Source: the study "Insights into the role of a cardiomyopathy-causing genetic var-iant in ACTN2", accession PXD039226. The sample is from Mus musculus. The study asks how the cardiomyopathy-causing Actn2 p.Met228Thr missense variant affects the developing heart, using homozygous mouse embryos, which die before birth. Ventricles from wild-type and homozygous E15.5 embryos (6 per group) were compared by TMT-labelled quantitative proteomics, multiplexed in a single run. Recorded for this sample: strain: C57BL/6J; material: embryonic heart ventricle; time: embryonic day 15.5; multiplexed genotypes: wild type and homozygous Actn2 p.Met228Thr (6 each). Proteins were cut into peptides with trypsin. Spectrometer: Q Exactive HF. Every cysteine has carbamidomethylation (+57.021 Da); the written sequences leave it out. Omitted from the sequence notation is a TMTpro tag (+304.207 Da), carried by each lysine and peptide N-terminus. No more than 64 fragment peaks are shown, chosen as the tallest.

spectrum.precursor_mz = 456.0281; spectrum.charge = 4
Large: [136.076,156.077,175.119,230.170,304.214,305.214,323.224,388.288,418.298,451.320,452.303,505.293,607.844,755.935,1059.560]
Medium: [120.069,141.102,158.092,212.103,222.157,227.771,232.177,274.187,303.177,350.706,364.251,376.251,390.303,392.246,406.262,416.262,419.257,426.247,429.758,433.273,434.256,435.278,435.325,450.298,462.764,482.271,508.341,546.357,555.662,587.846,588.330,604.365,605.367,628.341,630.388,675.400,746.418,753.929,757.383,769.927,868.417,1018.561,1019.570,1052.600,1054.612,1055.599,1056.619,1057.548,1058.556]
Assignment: SVRPNLQDKR
Confidence: probable
PTMs: only the fixed ones; Chemical formula: C66[13C]14H139N21[15N]4O22; Precursor mass error: -2.4 ppm; Matched intensity: 28%; Bond coverage: 5 of 9; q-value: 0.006; Protein match: Sorbin and SH3 domain-containing protein 2 (Sorbs2, Q3UTJ2); Protein's organism: Mus musculus; Precursor neutral mass: 1820.083 Da; Order not shown by the fragments: V2-R3, P4-N5, L6-D8
Interpreted peaks: 175.119 (y1) | 305.214 (cleaved tag) | 304.214 (y2(2+)) | 607.844 (b8(2+)) | 392.246 (b1) | 158.092 (y1-17) | 630.388 (b3-17) | 587.846 (y7(2+)) | 429.758 (b5(2+)) | 364.251 (a1)